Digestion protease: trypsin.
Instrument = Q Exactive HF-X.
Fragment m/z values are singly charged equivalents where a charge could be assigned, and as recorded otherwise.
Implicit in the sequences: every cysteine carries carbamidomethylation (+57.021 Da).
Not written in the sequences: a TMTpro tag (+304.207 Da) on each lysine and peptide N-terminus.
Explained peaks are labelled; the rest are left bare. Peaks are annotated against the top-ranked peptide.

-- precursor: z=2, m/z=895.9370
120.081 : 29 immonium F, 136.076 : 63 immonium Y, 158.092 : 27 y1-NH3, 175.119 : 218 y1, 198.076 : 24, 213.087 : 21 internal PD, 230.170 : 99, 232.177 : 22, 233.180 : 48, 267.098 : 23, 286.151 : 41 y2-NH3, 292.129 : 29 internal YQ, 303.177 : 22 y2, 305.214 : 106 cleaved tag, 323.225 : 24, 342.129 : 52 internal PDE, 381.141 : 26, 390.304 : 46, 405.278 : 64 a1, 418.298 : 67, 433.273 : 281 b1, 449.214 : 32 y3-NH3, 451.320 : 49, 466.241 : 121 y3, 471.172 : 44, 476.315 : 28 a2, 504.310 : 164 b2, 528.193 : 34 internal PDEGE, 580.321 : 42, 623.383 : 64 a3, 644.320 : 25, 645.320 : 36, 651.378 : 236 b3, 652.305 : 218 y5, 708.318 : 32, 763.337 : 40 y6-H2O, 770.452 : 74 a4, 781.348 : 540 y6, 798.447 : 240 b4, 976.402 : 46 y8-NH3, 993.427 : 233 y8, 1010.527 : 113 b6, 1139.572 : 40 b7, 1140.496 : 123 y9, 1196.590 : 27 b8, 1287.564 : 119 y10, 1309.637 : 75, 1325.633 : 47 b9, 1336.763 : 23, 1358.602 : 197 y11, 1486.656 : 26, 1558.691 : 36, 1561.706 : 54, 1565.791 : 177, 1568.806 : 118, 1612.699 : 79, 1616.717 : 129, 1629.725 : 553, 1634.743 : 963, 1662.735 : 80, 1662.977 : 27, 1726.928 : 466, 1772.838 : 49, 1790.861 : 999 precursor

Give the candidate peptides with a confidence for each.
QAFFPDEGEYQR (99%)

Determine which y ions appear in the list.
y1, y2, y3, y5, y6, y8, y9, y10 and y11.